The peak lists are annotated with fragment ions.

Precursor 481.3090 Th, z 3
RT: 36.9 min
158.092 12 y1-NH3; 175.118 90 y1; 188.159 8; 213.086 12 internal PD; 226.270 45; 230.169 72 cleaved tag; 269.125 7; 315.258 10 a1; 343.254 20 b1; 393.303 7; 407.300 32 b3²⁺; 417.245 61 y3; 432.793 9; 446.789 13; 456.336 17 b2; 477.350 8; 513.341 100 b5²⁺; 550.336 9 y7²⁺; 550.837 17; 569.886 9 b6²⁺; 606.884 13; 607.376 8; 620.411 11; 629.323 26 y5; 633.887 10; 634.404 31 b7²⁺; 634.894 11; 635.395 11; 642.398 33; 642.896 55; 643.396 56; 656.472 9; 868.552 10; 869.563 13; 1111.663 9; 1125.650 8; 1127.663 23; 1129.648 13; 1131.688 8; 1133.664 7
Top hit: [+229.1629]-LLK[+229.1629]PDIER (confident, 98%)
PTMs: a TMT 6/10/11-plex tag on the N-terminus and a TMT 6/10/11-plex tag on K3
Theoretical neutral mass: 1440.9070 Da
Bonds covered: 6 of 7
Protein match: Transcription elongation factor, mitochondrial (TEFM, Q96QE5)
Taxon: Homo sapiens
Precursor neutral mass: 1440.905 Da
Residues the ladder does not order: P4-D5

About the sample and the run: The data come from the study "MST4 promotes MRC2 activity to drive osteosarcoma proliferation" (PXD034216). This sample is of Homo sapiens origin. Sample details: strain: SaOS-2; material: osteosarcoma cells; tmt mix: MST4 overexpression and empty vector control, three replicates each. The protein sample was treated with trypsin for digestion. Fragmentation was carried out by HCD, with Orbitrap Fusion as the instrument.